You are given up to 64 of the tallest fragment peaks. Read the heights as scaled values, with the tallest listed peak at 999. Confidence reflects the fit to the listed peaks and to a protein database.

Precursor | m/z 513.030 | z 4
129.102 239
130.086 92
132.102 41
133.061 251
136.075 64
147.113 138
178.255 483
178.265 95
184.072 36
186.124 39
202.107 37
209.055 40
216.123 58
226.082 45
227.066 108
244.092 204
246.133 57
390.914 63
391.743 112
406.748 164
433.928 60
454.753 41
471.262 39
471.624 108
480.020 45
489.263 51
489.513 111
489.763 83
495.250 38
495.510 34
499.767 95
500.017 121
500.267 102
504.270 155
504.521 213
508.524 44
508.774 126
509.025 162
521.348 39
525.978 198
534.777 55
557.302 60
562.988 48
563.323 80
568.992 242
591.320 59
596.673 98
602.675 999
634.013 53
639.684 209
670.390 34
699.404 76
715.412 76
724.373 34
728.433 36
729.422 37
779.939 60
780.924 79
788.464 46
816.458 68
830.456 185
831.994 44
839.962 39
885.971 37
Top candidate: DQTEYLEERRIKEIVK
Conf.: 99%
Lower-ranked matches: nothing close
PTMs: none
Chemical formula: C89H149N25O30
Calculated monoisotopic mass: 2048.0902 Da
Explained intensity: 43%
Bond coverage: 8 of 15
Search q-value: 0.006
Taxon: Homo sapiens
Observed mass: 2048.091 Da
Stretches of unproven order: D1-Q2, R9-V15
Fragment annotation: {"y1-H2O": 129.10, "y1-NH3": 130.09, "imm(Y)": 136.08, "y1": 147.11, "b2-H2O": 226.08, "b2-NH3": 227.07, "b2": 244.09, "y9+++": 390.91, "y10+++": 433.93, "y11+++": 471.62, "parent-H2O++++": 508.52, "parent-NH3++++": 508.77, "parent-NH3++++ isotope": 509.03, "y8++": 521.35, "y12+++": 525.98, "y13+++": 568.99, "y14+++": 602.68, "y12++": 788.46}

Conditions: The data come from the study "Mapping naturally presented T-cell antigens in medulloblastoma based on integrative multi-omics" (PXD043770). The analysed material came from Homo sapiens. Sample details: material: brain tumor tissue; clinical group: medulloblastoma; extract: HLA class II immunoprecipitation (Tü39 and L243). A protease was not used on the sample before the peptides were measured. Instrument and fragmentation method: Orbitrap Fusion Lumos, HCD.